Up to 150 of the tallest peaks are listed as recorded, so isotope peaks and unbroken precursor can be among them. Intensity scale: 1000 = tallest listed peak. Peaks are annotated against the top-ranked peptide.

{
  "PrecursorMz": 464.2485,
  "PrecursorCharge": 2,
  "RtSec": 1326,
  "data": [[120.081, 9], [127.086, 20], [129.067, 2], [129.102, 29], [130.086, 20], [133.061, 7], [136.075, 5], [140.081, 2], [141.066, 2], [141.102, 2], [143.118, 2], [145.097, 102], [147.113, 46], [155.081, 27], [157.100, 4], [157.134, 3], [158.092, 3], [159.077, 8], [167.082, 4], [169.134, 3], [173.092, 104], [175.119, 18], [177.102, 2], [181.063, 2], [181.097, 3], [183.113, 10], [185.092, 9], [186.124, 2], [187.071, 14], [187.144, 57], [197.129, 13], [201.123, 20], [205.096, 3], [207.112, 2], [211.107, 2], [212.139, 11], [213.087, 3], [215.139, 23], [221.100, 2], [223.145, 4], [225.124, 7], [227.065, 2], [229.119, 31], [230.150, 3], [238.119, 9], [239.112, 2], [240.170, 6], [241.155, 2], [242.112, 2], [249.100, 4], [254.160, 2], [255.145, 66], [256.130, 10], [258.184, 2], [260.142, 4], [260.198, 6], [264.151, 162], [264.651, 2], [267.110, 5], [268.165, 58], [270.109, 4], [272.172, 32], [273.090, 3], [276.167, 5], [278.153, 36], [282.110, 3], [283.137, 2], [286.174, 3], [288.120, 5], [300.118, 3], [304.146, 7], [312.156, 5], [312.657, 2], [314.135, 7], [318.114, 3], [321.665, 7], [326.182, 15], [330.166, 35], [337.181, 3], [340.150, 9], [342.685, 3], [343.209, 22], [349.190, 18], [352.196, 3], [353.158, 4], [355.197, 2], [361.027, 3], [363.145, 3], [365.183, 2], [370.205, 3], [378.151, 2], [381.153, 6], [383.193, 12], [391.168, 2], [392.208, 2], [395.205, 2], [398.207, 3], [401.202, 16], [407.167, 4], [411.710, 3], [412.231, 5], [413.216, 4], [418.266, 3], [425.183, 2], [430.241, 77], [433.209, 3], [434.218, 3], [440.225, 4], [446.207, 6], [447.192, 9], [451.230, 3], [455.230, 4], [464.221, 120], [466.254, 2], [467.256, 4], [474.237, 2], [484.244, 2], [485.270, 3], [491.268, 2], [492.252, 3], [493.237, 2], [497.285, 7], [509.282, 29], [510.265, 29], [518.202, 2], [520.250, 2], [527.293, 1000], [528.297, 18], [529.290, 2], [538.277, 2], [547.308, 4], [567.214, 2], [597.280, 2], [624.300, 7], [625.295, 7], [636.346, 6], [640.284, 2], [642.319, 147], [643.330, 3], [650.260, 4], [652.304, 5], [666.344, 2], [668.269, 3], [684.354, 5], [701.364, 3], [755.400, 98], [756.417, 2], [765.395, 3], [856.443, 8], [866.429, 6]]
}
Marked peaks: internal-SA-H2O 141.066 | a2 145.097 | b2-H2O 155.081 | y1-NH3 158.092 | internal-SA 159.077 | internal-PS-H2O 167.082 | b2 173.092 | y1 175.119 | internal-PS 185.092 | internal-TL-CO 187.144 | internal-TL-H2O 197.129 | internal-LD-CO 201.123 | y4-NH3++ 207.112 | internal-DP 213.087 | internal-TL 215.139 | internal-LD 229.119 | internal-PSA-H2O 238.119 | y2-H2O 254.160 | y2-NH3 255.145 | internal-PSA 256.130 | a3 258.184 | y5++ 264.151 | y5++ isotope 264.651 | b3-H2O 268.165 | y2 272.172 | internal-DPS-H2O 282.110 | b3 286.174 | internal-DPS 300.118 | internal-TLD-H2O 312.156 | y6++ 321.665 | y3-NH3 326.182 | internal-TLD 330.166 | y3 343.209 | b4-H2O 383.193 | b4 401.202 | y4-H2O 412.231 | y4-NH3 413.216 | y4 430.241 | y5-H2O 509.282 | y5-NH3 510.265 | y5 527.293 | y5 isotope 528.297 | y6-NH3 625.295 | y6 642.319 | y7 755.400
Best hit: ATLDPSAPR
Reliability: confident
PTMs: none; Molecular formula: C39H66N12O14; Precursor mass error: +0.3 ppm; Intensity explained: 78%; Cleavages seen: 7 of 8; Precursor neutral mass: 926.482 Da

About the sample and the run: The biological source of the sample is Mus musculus. Sample details: material: liver; extract: carbamyl-lysine peptide immunoenrichment. Proteolysis: trypsin. These are HCD spectra acquired on Orbitrap Fusion Lumos.